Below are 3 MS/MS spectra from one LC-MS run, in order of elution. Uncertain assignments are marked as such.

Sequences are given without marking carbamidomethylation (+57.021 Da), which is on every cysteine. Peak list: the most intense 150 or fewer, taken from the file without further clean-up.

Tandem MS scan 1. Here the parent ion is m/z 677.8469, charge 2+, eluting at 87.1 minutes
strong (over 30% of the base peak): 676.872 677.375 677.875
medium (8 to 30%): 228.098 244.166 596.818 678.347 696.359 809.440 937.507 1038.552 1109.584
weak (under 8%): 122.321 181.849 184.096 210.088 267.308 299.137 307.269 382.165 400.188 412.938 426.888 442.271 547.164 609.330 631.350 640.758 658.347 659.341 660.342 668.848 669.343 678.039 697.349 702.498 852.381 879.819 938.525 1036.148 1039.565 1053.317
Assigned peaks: [(609.33, "y4"), (696.36, "y5"), (809.44, "y6"), (937.51, "y7"), (1038.55, "y8"), (1109.58, "y9"), (659.34, "b7"), (596.82, "y10-H2O++"), (228.10, "b3-H2O"), (299.14, "b4-H2O"), (400.19, "b5-H2O"), (668.85, "prec-H2O++"), (669.34, "prec-NH3++")]
Rank 1: GSTATQLSSFK(succ)K [more likely than not]; else GSTATQLSSFKK(succ) [less likely]

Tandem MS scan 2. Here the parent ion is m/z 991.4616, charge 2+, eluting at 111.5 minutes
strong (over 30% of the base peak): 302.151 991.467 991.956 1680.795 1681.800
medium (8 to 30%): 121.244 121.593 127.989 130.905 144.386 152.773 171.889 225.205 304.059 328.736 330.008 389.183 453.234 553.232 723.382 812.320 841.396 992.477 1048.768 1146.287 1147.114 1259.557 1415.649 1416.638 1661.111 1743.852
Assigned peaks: [(302.15, "y2"), (389.18, "y3"), (1259.56, "y11"), (1415.65, "y13"), (723.38, "b9"), (1680.80, "b18"), (991.47, "prec++"), (1681.80, "b18 isotope")]
Rank 1: GPNGAAVGVGAQHSQDFSPW [about even]

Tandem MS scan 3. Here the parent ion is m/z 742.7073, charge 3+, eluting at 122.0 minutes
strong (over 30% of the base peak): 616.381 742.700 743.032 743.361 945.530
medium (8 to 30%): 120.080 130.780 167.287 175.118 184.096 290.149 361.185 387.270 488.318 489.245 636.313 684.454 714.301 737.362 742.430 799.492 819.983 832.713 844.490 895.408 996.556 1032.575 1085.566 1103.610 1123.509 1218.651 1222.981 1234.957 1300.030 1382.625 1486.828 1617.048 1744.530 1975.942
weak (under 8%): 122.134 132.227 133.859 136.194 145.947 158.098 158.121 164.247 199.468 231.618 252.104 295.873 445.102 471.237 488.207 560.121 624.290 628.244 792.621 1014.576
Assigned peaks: [(175.12, "y1"), (387.27, "y3"), (488.32, "y4"), (616.38, "y5"), (844.49, "y6"), (945.53, "y7"), (1032.58, "y8"), (1103.61, "y9"), (1218.65, "y10"), (290.15, "b3"), (361.19, "b4"), (489.25, "b5"), (636.31, "b6"), (895.41, "b9"), (1123.51, "b11"), (1382.63, "b14"), (1014.58, "y8-H2O"), (471.24, "b5-H2O"), (120.08, "immonium F")]
Rank 1: AAFAQFGSDLDASTK(succ)QTLVR [highly likely]
Calculated mass: 2225.0964 Da
Share of listed intensity explained: 39%
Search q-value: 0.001

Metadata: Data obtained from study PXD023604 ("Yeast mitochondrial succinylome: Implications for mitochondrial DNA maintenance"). The sample analysed here came from Saccharomyces cerevisiae. The study maps lysine succinylation of proteins in purified mitochondria of Saccharomyces cerevisiae. Mitoplasts from wild type and an LSC1 deletion strain (succinyl-CoA ligase subunit) were analysed in biological triplicates, with anti-succinyllysine enrichment and a protein background aliquot. Mitoplast proteins acetone-precipitated, reduced, alkylated, trypsin-digested, oxidised with H2O2, C18 SPE; 5% kept for protein background, 95% enriched with anti-succinyllysine antibody resin; LC-MS/MS on LTQ Orbitrap Elite. The sample: material: mitochondria (mitoplasts); genotype: wild type; extract: anti-succinyllysine enrichment. The proteins were cleaved with trypsin. MS instrument: LTQ Orbitrap Elite | fragmentation: HCD.